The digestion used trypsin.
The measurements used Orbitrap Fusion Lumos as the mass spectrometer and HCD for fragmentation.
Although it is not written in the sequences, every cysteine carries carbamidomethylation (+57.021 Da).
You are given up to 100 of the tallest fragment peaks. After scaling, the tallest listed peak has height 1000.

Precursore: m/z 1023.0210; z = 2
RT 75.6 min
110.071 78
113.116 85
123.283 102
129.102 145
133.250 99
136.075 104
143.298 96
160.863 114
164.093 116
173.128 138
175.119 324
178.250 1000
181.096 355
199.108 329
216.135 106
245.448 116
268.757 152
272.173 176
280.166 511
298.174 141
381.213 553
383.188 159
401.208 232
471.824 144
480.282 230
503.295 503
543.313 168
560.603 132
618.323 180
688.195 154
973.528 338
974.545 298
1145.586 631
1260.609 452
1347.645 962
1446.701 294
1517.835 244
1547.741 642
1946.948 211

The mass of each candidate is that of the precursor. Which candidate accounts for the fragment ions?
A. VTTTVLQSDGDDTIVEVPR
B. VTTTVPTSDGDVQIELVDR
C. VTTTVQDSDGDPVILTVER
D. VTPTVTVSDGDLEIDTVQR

VTPTVTVSDGDLEIDTVQR, option D. The matched b and y ions number 3 for A, 2 for B, 1 for C and 10 for D.

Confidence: confident
Explained peaks: y12 1347.645 | y14 1547.741 | y10 1145.586 | b4-H2O 381.213 | b3-H2O 280.166 | y4 503.295 | y11 1260.609 | int. TP-H2O 181.096 | y8 973.528 | int. TP 199.108 | y1 175.119 | y13 1446.701 | b5-H2O 480.282 | y5 618.323 | b3 298.174 | a2 173.128